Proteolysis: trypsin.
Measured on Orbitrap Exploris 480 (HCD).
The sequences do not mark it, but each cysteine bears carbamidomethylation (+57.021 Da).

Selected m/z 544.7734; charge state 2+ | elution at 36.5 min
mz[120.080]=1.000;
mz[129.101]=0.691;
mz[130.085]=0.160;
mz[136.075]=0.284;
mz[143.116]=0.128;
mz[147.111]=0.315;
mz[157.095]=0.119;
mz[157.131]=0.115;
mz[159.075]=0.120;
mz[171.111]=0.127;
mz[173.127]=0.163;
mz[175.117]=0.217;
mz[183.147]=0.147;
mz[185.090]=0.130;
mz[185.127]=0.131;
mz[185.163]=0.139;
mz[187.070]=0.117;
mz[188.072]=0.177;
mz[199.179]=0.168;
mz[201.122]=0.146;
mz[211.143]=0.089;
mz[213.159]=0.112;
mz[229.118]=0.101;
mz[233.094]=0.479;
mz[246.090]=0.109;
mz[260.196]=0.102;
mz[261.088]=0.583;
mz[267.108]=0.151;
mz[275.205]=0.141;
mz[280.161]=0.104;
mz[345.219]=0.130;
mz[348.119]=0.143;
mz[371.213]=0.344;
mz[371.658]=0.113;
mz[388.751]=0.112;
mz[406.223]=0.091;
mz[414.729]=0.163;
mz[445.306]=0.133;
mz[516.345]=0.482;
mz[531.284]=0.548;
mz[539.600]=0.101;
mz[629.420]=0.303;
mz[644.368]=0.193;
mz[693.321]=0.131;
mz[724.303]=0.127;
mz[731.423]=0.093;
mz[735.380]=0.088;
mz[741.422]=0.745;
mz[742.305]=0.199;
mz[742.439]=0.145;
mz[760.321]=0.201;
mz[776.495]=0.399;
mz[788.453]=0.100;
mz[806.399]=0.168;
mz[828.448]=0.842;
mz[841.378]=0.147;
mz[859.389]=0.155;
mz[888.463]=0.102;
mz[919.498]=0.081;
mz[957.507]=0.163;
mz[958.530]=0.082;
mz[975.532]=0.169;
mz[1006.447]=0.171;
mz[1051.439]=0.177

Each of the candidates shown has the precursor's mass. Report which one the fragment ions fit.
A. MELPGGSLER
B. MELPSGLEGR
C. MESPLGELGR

C; MESPLGELGR.

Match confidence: firm, 99%
Peaks accounted for: 828.448 y8, 741.422 y7, 261.088 b2, 531.284 y5, 233.094 a2, 371.213 y7(2+), 175.117 y1, 644.368 y6, 414.729 y8(2+), 348.119 b3, 345.219 y3